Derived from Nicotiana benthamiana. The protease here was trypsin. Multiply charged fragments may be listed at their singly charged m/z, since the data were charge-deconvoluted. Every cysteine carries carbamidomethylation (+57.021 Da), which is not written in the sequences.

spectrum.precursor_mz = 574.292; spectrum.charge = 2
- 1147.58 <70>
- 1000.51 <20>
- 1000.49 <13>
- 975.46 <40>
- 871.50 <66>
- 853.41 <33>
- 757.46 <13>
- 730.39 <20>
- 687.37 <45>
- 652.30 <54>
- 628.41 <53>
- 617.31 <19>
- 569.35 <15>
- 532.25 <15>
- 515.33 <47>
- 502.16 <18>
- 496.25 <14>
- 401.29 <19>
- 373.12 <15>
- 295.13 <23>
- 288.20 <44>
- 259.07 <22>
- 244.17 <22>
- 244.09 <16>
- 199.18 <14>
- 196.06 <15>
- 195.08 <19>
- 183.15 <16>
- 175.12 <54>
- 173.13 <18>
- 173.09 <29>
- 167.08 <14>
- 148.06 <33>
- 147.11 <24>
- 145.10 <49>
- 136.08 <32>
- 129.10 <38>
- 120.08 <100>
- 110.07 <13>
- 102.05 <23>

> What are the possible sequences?
EM[Oxidation]NELNLIR (prob. 99%)

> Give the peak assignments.
* 1147.58 = precursor
* 871.50 = y7
* 175.12 = y1
* 628.41 = y5
* 515.33 = y4
* 288.20 = y2
* 102.05 = a1
* 259.07 = b2-H2O
* 401.29 = y3
* 502.16 = b4-H2O
* 373.12 = b3-H2O
* 757.46 = y6

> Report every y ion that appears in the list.
y1, y2, y3, y4, y5, y6 and y7.

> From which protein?
DNA (cytosine-5)-methyltransferase (met1, B1GYH0, Nicotiana sylvestris), residues 1412 to 1420; number of other genes with the same peptide: 3.

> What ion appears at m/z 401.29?
m/z 401.29: y3, the last 3 residues (LIR), charge 1+.

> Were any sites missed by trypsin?
No missed cleavages.